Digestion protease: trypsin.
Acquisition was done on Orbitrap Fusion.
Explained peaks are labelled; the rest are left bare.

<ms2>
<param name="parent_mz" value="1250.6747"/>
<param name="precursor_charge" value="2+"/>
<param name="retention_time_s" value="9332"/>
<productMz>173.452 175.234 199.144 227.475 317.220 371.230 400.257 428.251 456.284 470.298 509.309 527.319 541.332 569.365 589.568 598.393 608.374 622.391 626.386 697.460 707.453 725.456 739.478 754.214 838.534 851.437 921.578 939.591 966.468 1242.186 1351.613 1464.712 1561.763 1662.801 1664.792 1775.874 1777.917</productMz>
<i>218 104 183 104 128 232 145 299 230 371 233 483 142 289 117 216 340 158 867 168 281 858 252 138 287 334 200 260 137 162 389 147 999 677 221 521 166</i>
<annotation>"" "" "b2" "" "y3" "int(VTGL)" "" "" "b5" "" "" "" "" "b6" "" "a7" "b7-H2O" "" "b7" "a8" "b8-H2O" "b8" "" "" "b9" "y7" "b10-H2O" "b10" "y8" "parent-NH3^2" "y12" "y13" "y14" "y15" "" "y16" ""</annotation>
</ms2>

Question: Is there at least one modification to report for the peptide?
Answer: Nope.

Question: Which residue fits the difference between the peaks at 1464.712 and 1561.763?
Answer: Subtraction gives 97.051, which matches the residue mass of proline (P) (97.053).

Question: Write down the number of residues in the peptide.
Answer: 24 residues in total.

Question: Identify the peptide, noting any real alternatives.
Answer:
1. VVVTGLGVITPIGNDVDSFWNGIK (confidence 0.99)

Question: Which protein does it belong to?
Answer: 3-oxoacyl-[acyl-carrier-protein] synthase 2 (fabF, C0CVZ1, [Clostridium] asparagiforme), residues 5 to 28.

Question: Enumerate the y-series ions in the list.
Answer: y3, y7, y8, y12, y13, y14, y15 and y16.

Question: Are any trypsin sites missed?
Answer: No missed sites.